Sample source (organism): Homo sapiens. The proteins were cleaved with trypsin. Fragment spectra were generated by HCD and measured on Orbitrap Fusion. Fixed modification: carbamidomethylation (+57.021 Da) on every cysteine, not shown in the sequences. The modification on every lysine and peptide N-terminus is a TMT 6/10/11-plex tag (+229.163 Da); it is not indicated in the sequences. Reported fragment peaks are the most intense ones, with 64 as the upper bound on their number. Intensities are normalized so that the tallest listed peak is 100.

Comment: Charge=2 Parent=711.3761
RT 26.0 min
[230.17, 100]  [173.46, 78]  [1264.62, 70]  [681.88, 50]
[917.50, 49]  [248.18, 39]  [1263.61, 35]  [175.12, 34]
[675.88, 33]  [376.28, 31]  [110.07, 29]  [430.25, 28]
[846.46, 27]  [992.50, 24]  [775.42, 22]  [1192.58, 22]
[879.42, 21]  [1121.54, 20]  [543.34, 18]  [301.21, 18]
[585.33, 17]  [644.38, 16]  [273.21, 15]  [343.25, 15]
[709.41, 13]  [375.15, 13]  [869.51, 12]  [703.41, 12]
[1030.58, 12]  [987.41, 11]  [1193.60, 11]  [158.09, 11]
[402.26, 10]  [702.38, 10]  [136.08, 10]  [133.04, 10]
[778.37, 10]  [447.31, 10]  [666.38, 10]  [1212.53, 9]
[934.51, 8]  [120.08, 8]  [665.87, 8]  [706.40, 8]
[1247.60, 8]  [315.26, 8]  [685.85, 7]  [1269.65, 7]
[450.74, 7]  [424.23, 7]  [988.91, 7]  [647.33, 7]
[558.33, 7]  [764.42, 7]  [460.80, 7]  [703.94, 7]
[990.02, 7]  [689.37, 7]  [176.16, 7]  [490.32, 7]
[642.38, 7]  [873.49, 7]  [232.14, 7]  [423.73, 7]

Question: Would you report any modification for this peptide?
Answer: No, nothing to report.

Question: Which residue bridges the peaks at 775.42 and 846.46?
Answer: Observed 71.04, residue mass 71.04, matched to alanine (A).

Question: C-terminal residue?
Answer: Arginine (R).

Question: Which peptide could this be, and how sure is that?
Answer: AELTMAALCGR - 0.99

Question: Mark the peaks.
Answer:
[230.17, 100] [tag ion]  [173.46, 78] [none]  [1264.62, 70] [none]  [681.88, 50] [none]
[917.50, 49] [b7]  [248.18, 39] [none]  [1263.61, 35] [none]  [175.12, 34] [y1]
[675.88, 33] [none]  [376.28, 31] [none]  [110.07, 29] [none]  [430.25, 28] [b2]
[846.46, 27] [b6]  [992.50, 24] [y9]  [775.42, 22] [b5]  [1192.58, 22] [none]
[879.42, 21] [y8]  [1121.54, 20] [y10]  [543.34, 18] [b3]  [301.21, 18] [b1]
[585.33, 17] [none]  [644.38, 16] [b4]  [273.21, 15] [a1]  [343.25, 15] [none]
[709.41, 13] [none]  [375.15, 13] [y3-NH3]  [869.51, 12] [none]  [703.41, 12] [none]
[1030.58, 12] [b8]  [987.41, 11] [none]  [1193.60, 11] [none]  [158.09, 11] [y1-NH3]
[402.26, 10] [a2]  [702.38, 10] [precursor-H2O 2+]  [136.08, 10] [none]  [133.04, 10] [imm. C(cam)]
[778.37, 10] [y7]  [447.31, 10] [none]  [666.38, 10] [none]  [1212.53, 9] [none]
[934.51, 8] [none]  [120.08, 8] [none]  [665.87, 8] [none]  [706.40, 8] [none]
[1247.60, 8] [none]  [315.26, 8] [none]  [685.85, 7] [none]  [1269.65, 7] [none]
[450.74, 7] [none]  [424.23, 7] [none]  [988.91, 7] [none]  [647.33, 7] [y6]
[558.33, 7] [none]  [764.42, 7] [none]  [460.80, 7] [none]  [703.94, 7] [none]
[990.02, 7] [none]  [689.37, 7] [none]  [176.16, 7] [none]  [490.32, 7] [none]
[642.38, 7] [none]  [873.49, 7] [none]  [232.14, 7] [y2]  [423.73, 7] [none]

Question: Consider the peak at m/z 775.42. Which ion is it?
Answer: The peak at m/z 775.42 is the ion b5, which here means the first 5 residues (AELTM), charge 1+.

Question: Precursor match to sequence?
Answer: Expected m/z 711.3757; deviation +0.5 ppm.

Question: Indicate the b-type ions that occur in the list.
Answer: b1, b2, b3, b4, b5, b6, b7 and b8.

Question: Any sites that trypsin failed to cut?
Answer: It has none.